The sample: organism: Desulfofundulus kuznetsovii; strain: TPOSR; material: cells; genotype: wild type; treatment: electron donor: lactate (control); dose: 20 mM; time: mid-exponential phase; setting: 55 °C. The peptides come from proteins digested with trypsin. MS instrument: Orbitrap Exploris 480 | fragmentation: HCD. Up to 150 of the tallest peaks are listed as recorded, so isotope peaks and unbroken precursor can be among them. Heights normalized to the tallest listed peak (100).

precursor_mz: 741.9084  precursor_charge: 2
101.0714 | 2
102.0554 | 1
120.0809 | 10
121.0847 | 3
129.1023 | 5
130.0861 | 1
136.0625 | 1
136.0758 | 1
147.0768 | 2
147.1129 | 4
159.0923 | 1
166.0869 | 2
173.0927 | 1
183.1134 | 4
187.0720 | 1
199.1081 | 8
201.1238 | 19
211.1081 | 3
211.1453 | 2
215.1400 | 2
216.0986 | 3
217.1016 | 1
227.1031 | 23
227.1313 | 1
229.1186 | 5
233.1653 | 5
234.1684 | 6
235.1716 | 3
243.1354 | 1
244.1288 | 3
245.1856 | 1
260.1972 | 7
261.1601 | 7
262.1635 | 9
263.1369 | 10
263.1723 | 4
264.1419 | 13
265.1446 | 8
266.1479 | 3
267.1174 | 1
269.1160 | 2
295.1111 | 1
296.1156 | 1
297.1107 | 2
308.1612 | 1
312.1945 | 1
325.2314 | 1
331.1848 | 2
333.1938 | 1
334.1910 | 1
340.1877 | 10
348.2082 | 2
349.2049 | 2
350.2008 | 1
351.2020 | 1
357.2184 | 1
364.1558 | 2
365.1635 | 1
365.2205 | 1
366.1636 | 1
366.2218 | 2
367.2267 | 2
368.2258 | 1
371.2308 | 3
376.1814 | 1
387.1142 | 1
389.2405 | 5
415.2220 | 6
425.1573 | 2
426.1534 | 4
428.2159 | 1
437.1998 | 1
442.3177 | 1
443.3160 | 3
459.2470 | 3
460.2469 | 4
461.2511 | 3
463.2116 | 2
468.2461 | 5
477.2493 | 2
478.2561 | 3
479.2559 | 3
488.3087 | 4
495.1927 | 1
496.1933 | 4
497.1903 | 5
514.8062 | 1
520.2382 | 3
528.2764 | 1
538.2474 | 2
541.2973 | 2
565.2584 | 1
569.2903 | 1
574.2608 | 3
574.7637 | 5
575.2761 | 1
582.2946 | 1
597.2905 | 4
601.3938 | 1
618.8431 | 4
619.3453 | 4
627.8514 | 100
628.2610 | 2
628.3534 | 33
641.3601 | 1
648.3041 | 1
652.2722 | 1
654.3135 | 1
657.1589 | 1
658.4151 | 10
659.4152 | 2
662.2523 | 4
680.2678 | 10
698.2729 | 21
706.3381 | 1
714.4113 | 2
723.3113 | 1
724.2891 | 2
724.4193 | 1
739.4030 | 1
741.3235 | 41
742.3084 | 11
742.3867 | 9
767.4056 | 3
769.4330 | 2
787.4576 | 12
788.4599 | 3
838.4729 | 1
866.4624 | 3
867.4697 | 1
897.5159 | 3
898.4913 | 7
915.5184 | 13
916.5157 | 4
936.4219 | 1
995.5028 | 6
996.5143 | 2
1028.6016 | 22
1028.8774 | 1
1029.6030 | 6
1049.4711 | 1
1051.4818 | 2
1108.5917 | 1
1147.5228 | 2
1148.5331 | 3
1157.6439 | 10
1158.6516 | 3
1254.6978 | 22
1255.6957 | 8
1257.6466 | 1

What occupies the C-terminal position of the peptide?
Lysine (K)

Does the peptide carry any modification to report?
No.

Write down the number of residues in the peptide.
A total of 13 residues.

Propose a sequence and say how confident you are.
1) EVPELQEGLVELK, 0.99

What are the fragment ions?
y11 2+ (627.8514), y11 2+ isotope (628.3534), PE internal (227.1031), y9 (1028.6016), y11 (1254.6978), a2 (201.1238), y8 (915.5184), y7 (787.4576), y10 (1157.6439), PEL internal (340.1877), y6 (658.4151), y11 isotope (1255.6957), PE-CO internal (199.1081), y2 (260.1972), y8-NH3 (898.4913), y9 isotope (1029.6030), b9 (995.5028), b2 (229.1186), y3 (389.2405), PELQ internal (468.2461), y1-H2O (129.1023), y1 (147.1129), y4 (488.3087), y11-H2O 2+ (618.8431), y8 isotope (916.5157), y11-H2O 2+ isotope (619.3453), PELQE internal (597.2905), y10 isotope (1158.6516), y7 isotope (788.4599), y3-H2O (371.2308), b2-H2O (211.1081), imm(Q) (101.0714), EL-CO internal (215.1400), y6 isotope (659.4152), b9 isotope (996.5143), a1 (102.0554), y1-NH3 (130.0861), PELQEG internal (654.3135), y5 (601.3938), y9 2+ (514.8062), EL internal (243.1354), LQEG internal (428.2159), EG internal (187.0720), b3-H2O (308.1612), b4-H2O (437.1998)

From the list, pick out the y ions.
y1, y2, y3, y4, y5, y6, y7, y8, y9, y10 and y11.

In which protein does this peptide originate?
Transcription termination/antitermination protein NusA (nusA, A0A1M6B4K7, Desulfofundulus thermosubterraneus), residues 211 to 223.

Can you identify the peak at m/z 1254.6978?
The signal at m/z 1254.6978 corresponds to y11, namely the last 11 residues (PELQEGLVELK), charge 1+.

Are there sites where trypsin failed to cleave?
No missed sites.